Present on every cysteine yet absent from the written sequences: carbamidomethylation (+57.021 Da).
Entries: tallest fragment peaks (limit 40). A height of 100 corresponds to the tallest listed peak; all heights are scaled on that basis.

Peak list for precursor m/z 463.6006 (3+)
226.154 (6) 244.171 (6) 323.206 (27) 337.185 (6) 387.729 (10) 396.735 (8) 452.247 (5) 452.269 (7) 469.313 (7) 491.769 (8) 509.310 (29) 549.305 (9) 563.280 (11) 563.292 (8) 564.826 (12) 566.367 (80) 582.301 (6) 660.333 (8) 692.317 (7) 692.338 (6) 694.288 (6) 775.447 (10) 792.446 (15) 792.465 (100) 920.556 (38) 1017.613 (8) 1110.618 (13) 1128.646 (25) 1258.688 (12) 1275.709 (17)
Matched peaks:
* 469.313 = y4
* 566.367 = y5
* 792.465 = y7
* 396.735 = y7 2+
* 920.556 = y8
* 1017.613 = y9
* 509.310 = y9 2+
* 1275.709 = y11
* 226.154 = y2-H2O
* 387.729 = y7-H2O 2+
* 452.269 = y8-NH3 2+
* 1128.646 = y10-H2O
* 564.826 = y10-H2O 2+
* 323.206 = int. PKP
* 549.305 = int. PKPEP
Likeliest peptide: IEEPKPEPPKPK, 99%
Intensity explained: 75%; Backbone bonds with an ion: 6 of 11; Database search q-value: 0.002; Residues the ladder does not order: P6-E7, P9-K12

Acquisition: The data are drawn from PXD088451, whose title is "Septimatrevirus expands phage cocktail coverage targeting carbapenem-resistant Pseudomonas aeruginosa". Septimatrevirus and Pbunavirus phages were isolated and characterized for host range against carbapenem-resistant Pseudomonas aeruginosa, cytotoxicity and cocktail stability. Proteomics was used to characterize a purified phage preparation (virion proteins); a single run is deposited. Enzyme used for proteolysis: trypsin. Measurements were performed with timsTOF HT as the instrument.